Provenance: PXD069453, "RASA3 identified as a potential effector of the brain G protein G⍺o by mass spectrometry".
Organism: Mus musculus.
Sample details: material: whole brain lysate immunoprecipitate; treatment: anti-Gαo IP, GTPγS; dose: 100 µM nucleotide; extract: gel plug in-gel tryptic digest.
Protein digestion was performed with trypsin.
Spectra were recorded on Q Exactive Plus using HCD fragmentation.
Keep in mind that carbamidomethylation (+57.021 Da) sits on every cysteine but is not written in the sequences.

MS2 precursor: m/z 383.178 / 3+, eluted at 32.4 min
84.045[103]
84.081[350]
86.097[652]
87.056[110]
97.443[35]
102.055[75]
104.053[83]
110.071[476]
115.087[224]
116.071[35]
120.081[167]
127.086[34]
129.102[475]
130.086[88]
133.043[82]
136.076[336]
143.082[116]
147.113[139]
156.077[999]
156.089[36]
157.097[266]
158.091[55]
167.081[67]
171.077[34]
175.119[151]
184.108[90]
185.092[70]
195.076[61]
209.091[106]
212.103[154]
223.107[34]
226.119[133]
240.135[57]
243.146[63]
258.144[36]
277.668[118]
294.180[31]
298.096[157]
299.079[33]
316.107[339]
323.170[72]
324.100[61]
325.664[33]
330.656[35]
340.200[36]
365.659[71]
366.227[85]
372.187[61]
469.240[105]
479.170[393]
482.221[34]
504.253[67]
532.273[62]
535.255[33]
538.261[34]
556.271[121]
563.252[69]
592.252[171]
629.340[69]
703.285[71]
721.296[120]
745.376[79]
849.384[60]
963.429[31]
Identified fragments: y(1)+ (156.077) | immonium L/I (86.097) | immonium H (110.071) | y(3)+ (479.170) | immonium K-NH3 (84.081) | y(2)+ (316.107) | immonium Y (136.076) | a(2)+ (157.097) | y(4)+ (592.252) | y(2)-H2O+ (298.096) | internal PN (212.103) | b(5)+ (556.271) | y(5)+ (721.296) | immonium N (87.056) | internal PNKE (469.240) | immonium E-H2O (84.045) | internal PN-CO (184.108) | immonium C(cam) (133.043) | immonium E (102.055) | y(5)-H2O+ (703.285) | b(2)+ (185.092) | b(2)-H2O+ (167.081) | internal NK (243.146) | internal NKE (372.187) | internal YC (324.100) | y(6)+ (849.384) | internal KE-H2O (240.135) | internal KE (258.144) | internal PNK (340.200) | b(5)-H2O+ (538.261) | y(7)++ (482.221) | y(7)+ (963.429)
Peptide candidates: {"SPNKEIYCH": "99%"}
PTMs: only the fixed ones | Calculated monoisotopic mass: 1146.5128 Da | Explained intensity: 67% | Source protein: Guanine nucleotide-binding protein G(o) subunit alpha (Gnao1, P18872) | Residues: 314-322 | Organism: Mus musculus | Precursor neutral mass: 1146.512 Da | Peptide ends: one end was not made by the enzyme | Order not shown by the fragments: S1-P2